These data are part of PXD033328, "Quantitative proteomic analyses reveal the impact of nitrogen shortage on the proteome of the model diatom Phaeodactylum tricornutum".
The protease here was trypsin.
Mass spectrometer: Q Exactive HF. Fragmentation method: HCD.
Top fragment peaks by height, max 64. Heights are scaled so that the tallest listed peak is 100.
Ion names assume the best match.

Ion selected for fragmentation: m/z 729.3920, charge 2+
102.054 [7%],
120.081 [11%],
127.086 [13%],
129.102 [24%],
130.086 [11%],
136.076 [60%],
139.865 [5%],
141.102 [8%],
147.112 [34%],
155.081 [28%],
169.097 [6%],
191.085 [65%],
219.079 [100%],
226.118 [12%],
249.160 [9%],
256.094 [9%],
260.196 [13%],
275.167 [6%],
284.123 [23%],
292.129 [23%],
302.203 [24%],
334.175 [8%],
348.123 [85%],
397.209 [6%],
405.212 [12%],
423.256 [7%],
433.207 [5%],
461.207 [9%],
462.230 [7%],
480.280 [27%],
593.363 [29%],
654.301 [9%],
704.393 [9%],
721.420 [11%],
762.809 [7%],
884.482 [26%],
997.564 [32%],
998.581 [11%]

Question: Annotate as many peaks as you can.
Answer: 147.112 y1, 260.196 y2, 423.256 y3, 480.280 y4, 593.363 y5, 721.420 y6, 884.482 y7, 997.564 y8, 219.079 b2, 348.123 b3, 461.207 b4, 129.102 y1-18, 130.086 y1-17, 704.393 y6-17, 155.081 b2-64, 284.123 b3-64, 397.209 b4-64, 191.085 a2, 433.207 a4, 292.129 internal YQ, 334.175 internal LGY, 405.212 internal LYQ, 462.230 internal YQLG, 102.054 imm. E, 136.076 imm. Y

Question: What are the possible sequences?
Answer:
  M(+15.99)AEILYQLGYIK, probability 99%

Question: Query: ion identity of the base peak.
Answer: m/z 219.079 is identified as b2, representing the first 2 residues (MA), charge 1+.

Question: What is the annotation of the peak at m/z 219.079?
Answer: Ion b2 is the peak at m/z 219.079: the first 2 residues (MA), charge 1+.

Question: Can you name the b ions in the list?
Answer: b2, b3 and b4.

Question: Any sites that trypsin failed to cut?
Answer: None.